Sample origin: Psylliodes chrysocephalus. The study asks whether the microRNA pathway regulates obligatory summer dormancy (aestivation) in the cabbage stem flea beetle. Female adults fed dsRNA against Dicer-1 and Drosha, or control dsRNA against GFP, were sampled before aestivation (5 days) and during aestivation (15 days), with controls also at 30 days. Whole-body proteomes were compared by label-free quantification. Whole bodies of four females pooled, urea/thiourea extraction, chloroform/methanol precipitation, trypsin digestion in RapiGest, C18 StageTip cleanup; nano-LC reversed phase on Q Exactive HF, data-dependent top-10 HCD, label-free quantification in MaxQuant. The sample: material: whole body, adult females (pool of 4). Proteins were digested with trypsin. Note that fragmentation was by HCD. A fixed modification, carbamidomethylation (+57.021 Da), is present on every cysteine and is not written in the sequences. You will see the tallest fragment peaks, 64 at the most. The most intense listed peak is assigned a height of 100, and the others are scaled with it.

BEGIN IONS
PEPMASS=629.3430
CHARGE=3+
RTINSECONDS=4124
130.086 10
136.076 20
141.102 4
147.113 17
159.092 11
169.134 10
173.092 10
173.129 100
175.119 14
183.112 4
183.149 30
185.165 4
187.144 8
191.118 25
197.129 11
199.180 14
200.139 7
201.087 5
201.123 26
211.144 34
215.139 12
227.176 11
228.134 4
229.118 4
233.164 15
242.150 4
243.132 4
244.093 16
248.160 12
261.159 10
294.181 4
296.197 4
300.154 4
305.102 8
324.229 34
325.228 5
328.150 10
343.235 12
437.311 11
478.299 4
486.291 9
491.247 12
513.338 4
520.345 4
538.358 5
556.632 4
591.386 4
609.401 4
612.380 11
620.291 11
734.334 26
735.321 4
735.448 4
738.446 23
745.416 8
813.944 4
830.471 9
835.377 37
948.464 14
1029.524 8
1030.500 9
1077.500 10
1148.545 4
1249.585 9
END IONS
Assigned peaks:
147.113 y1 +K
248.160 y2 +T
491.247 y4 +NE
620.291 y5 +E
734.334 y6 +N
835.377 y7 +T
948.464 y8 +L
1077.500 y9 +E
1148.545 y10 +A
1249.585 y11 +T
201.123 b2 +SI
130.086 y1-NH3
183.112 b2-H2O
173.129 a2
324.229 int IPL
437.311 int IPLL
538.358 int PLLLT
609.401 int PLLLTA
Likeliest peptide: SIPLLLTAELTNENETK
How sure: near certain, 99%
PTMs: none; Formula: C82H140N20O30; Error: +1.5 ppm; Intensity explained: 44%; Organism: Psylliodes chrysocephalus; Measured neutral mass: 1885.007 Da; Order taken from the database: S1-I2, P3-L6, N14-E15